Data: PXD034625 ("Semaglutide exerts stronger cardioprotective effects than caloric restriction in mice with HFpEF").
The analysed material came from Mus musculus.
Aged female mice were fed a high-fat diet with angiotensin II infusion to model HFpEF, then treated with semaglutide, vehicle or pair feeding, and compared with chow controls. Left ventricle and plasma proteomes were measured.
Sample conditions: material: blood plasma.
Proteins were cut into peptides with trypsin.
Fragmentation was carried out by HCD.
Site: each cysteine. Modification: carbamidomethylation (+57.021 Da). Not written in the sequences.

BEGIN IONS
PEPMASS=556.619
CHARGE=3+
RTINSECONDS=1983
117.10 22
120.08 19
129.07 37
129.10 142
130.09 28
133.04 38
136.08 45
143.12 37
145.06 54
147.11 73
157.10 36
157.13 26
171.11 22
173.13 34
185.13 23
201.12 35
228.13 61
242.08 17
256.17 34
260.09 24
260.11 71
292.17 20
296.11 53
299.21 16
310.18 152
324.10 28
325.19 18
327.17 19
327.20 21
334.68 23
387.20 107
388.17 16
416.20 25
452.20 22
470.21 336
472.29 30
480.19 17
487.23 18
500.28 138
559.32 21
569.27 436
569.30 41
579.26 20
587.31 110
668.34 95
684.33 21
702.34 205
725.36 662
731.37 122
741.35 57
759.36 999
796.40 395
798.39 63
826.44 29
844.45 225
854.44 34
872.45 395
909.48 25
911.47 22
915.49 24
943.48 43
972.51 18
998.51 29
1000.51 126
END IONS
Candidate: RTELSN(+0.98)GLAGVVCYK (0.99)
Molecular formula: C71H118N20O24S
Monoisotopic mass: 1666.8349 Da
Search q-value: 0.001
Measured neutral mass: 1666.835 Da
Order not shown by the fragments: R1-E3
Ions assigned: y1 = 147.11; y2 = 310.18; y3 = 470.21; y4 = 569.27; y5 = 668.34; y5(2+) = 334.68; y6 = 725.36; y7 = 796.40; y8 = 909.48; b3 = 387.20; b4 = 500.28; b5 = 587.31; b6 = 702.34; b7 = 759.36; b8 = 872.45; b9 = 943.48; b10 = 1000.51; y1-H2O = 129.10; y1-NH3 = 130.09; y2-H2O = 292.17; y3-H2O = 452.20; b5-H2O = 569.30; b6-H2O = 684.33; b7-H2O = 741.35; b8-H2O = 854.44; a4 = 472.29; a5 = 559.32; a7 = 731.37; a8 = 844.45; a9 = 915.49; a10 = 972.51; int(AG) = 129.07; int(GL-CO) = 143.12; int(GV) = 157.10; int(LA-CO) = 157.13; int(GL) = 171.11; int(LS-CO) = 173.13; int(LA) = 185.13; int(LS) = 201.12; int(AGV) = 228.13; int(SN(+0.98)G-H2O) = 242.08; int(GVV) = 256.17; int(SN(+0.98)G) = 260.09; int(VC) = 260.11; int(CY-CO) = 296.11; int(CY) = 324.10; int(AGVV) = 327.20; int(GVVC) = 416.20; imm(C(cam)) = 133.04; imm(Y) = 136.08